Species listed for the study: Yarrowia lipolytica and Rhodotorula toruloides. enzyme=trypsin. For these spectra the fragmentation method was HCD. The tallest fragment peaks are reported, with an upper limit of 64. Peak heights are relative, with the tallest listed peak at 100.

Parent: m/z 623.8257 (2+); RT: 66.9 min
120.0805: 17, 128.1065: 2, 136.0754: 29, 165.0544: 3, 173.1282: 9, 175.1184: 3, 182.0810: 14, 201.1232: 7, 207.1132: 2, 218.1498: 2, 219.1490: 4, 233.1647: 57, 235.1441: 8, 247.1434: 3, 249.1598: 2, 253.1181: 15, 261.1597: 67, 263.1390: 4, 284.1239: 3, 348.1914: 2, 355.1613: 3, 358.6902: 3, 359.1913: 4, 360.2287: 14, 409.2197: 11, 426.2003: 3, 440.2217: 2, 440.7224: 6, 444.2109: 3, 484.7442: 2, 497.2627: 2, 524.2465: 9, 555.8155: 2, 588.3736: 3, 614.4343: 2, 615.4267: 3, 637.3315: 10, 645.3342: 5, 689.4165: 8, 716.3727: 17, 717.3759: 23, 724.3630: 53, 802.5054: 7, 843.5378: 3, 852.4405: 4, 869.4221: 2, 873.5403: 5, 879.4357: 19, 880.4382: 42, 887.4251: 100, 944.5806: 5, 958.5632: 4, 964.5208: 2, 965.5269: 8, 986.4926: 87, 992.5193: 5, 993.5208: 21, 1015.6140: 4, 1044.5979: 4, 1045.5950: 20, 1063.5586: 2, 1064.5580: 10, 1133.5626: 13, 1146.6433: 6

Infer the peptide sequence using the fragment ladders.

The precursor m/z of 623.8257 at charge 2+ translates to a neutral mass of 1245.637 Da.

y series, C-terminal residue first, counted from water plus a proton (19.018):
y1 175.1184: +156.1006 = R
y3 409.2197: +234.1013 = possibly A + Y, or F + S, or H + P (order not shown)
y4 524.2465: +115.0268 = D
y5 637.3315: +113.0850 = L/I
y6 724.3630: +87.0315 = S
y7 887.4251: +163.0621 = Y
y8 986.4926: +99.0675 = V
y9 1133.5626: +147.0700 = F
From the last y ion up to MH+: 113.08 = L/I

b ions read from the N-terminal end; the starting point is a proton (1.007):
b2 261.1597: +260.1524 = possibly F + L/I (order not shown)
b3 360.2287: +99.0690 = V

Putting the steps together: LFVYSLD<234.1013>R. This is not a full sequence. L stands for leucine or isoleucine, which have the same mass.

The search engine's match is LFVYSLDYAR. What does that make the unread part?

- YA: calculated 234.100, observed 234.1013
The peptide's calculated mass is 1245.639 Da.

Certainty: 0.99
Identified fragments:
120.0805 F immonium
136.0754 Y immonium
173.1282 internal-SL-CO
175.1184 y1
201.1232 internal-SL
219.1490 internal-FV-CO
233.1647 a2
235.1441 internal-VY-CO
247.1434 internal-FV
261.1597 b2
263.1390 internal-VY
360.2287 b3
409.2197 y3
484.7442 y8-H2O^2
524.2465 y4
637.3315 y5
724.3630 y6
869.4221 y7-H2O
887.4251 y7
986.4926 y8
1133.5626 y9